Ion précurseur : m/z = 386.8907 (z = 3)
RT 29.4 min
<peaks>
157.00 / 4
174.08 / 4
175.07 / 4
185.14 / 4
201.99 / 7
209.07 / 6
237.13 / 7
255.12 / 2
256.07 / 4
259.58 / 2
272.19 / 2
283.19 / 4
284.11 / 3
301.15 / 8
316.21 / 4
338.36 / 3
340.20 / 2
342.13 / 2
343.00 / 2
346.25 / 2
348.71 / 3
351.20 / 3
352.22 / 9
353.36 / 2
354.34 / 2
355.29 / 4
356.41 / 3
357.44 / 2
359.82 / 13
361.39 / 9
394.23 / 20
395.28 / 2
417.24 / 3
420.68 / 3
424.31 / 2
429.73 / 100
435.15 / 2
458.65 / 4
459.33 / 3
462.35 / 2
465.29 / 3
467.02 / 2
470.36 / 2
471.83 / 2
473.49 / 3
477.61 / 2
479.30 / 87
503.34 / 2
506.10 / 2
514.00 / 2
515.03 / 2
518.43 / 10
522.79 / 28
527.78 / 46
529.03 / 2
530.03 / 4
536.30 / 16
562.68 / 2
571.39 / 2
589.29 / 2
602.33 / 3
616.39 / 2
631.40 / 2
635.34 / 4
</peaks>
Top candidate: NSVAGVLTNKR
Posterior probability: 0.99
Calculated monoisotopic mass: 1157.6517 Da
Precursor error: -1.2 ppm
Backbone bonds with an ion: 8 of 10
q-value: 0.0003
Peak annotations: {"a2": 174.08, "y1": 175.07, "b2": 201.99, "b3": 301.15, "y5^2": 316.21, "y7^2": 394.23, "y3": 417.24, "y8^2": 429.73, "y9^2": 479.30, "y4": 518.43, "y10^2": 522.79, "y5": 631.40}

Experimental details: Species in the dataset: Mus musculus and Rattus norvegicus. Conditions of this sample: material: brain membrane fraction; treatment: affinity purification with anti-GBRG2; method: Orbitrap Elite, CID top10. The peptides result from digestion with trypsin. Fragments were measured at unit resolution, so match them within 0.5 m/z.